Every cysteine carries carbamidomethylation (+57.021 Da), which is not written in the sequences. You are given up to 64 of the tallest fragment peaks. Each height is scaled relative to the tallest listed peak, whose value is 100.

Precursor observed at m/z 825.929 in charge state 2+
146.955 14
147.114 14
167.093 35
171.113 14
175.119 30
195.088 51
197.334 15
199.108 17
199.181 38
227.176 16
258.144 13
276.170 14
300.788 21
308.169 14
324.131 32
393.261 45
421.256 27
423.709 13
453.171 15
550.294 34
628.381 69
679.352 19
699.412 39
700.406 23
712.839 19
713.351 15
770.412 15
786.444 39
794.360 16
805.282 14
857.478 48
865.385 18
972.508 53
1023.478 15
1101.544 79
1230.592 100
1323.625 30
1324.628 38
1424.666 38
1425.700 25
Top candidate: IIGHEEDASAPTGVVR, 99%
Modified residues: none; Calculated mass: 1649.8373 Da; Intensity explained: 77%; Bonds covered: 9 of 15; Protein: Immunity-related GTPase family M protein (Irgm, Q6AYC2); Organism: Rattus norvegicus; Precursor neutral mass: 1649.843 Da
Fragment annotation: y1+ = 175.119, y6+ = 628.381, y7+ = 699.412, y8+ = 786.444, y9+ = 857.478, y10+ = 972.508, y11+ = 1101.544, y12+ = 1230.592, y14+ = 1424.666, y14++ = 712.839, b2+ = 227.176, b4+ = 421.256, b5+ = 550.294, b6+ = 679.352, b7+ = 794.360, b10+ = 1023.478, a2+ = 199.181, a4+ = 393.261, int(GH-CO) = 167.093, int(IG) = 171.113, int(GH) = 195.088, int(PT) = 199.108, int(TGV) = 258.144, int(IGH) = 308.169, int(GHE) = 324.131, int(GHEE) = 453.171

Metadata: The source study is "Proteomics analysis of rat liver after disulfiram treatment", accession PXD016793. Derived from Rattus norvegicus. Recorded for this sample: strain: Sprague-Dawley; material: liver; treatment: disulfiram; dose: 100 mg/kg body weight; medium: standard diet; time: 12 weeks. Cleavage enzyme: trypsin. The fragmentation method was HCD, and the measurements were made on Q Exactive.